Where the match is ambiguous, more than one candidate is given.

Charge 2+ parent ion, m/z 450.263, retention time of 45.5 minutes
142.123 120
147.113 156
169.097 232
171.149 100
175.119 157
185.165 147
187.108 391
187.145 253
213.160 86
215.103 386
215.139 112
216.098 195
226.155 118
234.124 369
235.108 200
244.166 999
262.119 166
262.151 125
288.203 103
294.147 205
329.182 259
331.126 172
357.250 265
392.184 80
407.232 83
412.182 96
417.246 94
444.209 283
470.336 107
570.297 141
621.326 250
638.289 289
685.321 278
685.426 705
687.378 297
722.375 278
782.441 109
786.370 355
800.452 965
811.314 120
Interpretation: VDSQILPK [almost certain, 99%]
Modified residues: none; Elemental formula: C40H70N10O13; Calculated mass: 898.5124 Da; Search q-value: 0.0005; Protein match: Large ribosomal subunit protein eL6 (RPL6, Q02878); Organism: Homo sapiens; Observed mass: 898.511 Da; Peptide ends: one end was not made by the enzyme; Residues the ladder does not order: S3-Q4
Annotation: 147.113: y1+, 187.108: a2+, 215.103: b2+, 216.098: internal-SQ, 226.155: y2-H2O+, 244.166: y2+, 329.182: internal-SQI, 331.126: internal-DSQ, 357.250: y3+, 412.182: b4-H2O+, 444.209: internal-DSQI, 470.336: y4+, 685.426: y6+, 782.441: y7-H2O+, 800.452: y7+

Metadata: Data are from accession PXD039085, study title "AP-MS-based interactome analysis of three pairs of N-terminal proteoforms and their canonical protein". The sample was obtained from Homo sapiens. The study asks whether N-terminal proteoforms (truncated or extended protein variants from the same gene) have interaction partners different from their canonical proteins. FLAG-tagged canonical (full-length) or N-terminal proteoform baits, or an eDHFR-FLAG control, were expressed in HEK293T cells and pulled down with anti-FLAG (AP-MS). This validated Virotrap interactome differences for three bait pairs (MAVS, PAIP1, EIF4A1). Recorded for this sample: strain: HEK293T; material: cells (anti-FLAG pull-down from lysate); treatment: bait PAIP1-FLAG canonical (full-length). The proteins were cleaved with trypsin. MS2 spectra: HCD, acquired on Q Exactive HF.